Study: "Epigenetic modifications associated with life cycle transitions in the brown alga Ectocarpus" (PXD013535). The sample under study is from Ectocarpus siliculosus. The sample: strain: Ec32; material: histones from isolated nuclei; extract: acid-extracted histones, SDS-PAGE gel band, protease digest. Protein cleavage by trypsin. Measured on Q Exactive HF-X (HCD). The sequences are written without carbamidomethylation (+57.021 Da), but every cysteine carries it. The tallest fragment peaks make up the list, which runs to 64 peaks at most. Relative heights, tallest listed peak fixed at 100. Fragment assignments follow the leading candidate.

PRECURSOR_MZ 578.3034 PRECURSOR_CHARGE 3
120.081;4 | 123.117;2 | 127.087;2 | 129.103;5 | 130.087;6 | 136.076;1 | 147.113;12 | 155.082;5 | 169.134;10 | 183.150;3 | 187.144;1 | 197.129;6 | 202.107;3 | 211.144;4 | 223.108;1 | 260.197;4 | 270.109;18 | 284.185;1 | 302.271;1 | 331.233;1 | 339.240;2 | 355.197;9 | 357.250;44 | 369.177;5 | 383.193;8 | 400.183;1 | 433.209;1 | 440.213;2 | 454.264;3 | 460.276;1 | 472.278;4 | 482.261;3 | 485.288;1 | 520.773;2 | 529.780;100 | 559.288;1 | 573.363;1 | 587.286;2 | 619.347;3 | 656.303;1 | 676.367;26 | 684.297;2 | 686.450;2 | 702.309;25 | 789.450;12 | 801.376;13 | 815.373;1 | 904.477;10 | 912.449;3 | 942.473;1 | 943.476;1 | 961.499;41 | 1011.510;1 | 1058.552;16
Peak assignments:
- 147.113: y1 +K
- 260.197: y2 +L
- 331.233: y3 +A
- 460.276: y4 +E
- 573.363: y5 +L
- 686.450: y6 +L
- 129.103: y1-18
- 130.087: y1-17
- 120.081: F immonium
Best hit: TGLHM(ox)TNFELLEALK
Chance of being right: 90%
Lower-ranked matches: none in contention
Molecular formula: C77H125N19O24S
Theoretical neutral mass: 1731.8866 Da
Precursor mass error: +1.0 ppm
Bonds covered: 6 of 14
From protein: Ankyrin repeat domain protein (Esi_0169_0059, D7FMG7)